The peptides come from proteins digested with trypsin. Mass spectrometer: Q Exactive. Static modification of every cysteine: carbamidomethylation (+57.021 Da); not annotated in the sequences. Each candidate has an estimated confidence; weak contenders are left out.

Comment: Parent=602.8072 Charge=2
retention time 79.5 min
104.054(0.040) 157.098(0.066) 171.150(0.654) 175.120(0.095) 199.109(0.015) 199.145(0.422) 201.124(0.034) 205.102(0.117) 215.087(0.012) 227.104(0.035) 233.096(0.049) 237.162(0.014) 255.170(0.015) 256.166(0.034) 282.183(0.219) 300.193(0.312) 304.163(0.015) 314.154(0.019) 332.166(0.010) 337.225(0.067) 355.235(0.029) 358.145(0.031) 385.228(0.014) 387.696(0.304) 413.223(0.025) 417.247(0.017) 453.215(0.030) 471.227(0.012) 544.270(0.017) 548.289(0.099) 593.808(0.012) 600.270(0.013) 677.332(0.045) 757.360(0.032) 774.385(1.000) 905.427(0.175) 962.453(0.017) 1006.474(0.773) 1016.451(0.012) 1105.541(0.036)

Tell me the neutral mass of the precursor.
The value is 1203.600 Da, the product of (m/z − 1.00728) and 2.

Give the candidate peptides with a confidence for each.
VVTMPEMIER 99%

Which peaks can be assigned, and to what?
y1 175.120
y2 304.163
y3 417.247
y4 548.289
y5 677.332
y6 774.385
y6^2 387.696
y7 905.427
y7^2 453.215
y8 1006.474
y9 1105.541
b2 199.145
b3 300.193
y6-NH3 757.360
y9-H2O^2 544.270
b3-H2O 282.183
b4-H2O 413.223
a2 171.150
prec-H2O^2 593.808
PE-CO internal 199.109
VT internal 201.124
TM-CO internal 205.102
TM-H2O internal 215.087
PE internal 227.104
TM internal 233.096
VTM-H2O internal 314.154
VTM internal 332.166
MPE internal 358.145
PEMI internal 471.227
PEMIE internal 600.270
immonium M 104.054

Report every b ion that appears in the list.
b2 and b3.

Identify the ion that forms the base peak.
Identity of m/z 774.385: y6 - the last 6 residues (PEMIER), charge 1+.

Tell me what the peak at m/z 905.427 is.
You are looking at y7 at m/z 905.427, which corresponds to the last 7 residues (MPEMIER), charge 1+.